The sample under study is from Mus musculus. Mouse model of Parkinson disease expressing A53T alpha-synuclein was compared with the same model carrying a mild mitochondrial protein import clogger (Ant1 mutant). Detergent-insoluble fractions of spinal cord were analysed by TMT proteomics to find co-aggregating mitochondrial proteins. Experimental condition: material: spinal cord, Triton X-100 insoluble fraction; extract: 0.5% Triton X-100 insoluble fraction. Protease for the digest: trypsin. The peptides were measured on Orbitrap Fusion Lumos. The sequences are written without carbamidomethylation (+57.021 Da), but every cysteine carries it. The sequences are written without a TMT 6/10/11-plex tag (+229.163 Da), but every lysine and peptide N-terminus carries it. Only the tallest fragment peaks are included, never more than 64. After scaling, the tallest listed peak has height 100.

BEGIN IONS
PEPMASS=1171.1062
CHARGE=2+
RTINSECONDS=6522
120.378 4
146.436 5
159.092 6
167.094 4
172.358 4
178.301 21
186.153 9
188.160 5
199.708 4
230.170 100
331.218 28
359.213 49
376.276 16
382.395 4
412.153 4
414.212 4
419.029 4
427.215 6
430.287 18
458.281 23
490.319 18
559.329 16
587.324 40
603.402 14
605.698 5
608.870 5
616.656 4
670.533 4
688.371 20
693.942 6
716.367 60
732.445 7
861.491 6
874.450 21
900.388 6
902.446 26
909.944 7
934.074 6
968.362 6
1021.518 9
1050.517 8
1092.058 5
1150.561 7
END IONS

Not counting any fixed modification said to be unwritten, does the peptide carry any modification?
No, none.

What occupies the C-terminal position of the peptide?
Lysine, written K.

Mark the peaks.
376.276 is y1 +K | 490.319 is y2 +N | 603.402 is y3 +L | 732.445 is y4 +E | 861.491 is y5 +E | 359.213 is b1 +E | 458.281 is b2 +V | 587.324 is b3 +E | 716.367 is b4 +E | 902.446 is b5 +W | 1150.561 is b7 +FT | 331.218 is a1 | 430.287 is a2 | 559.329 is a3 | 688.371 is a4 | 874.450 is a5 | 159.092 is imm W | 230.170 is intact tag

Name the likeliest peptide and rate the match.
EVEEWFTTQTEELNK
Conf.: high, 99%

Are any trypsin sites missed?
No missed sites.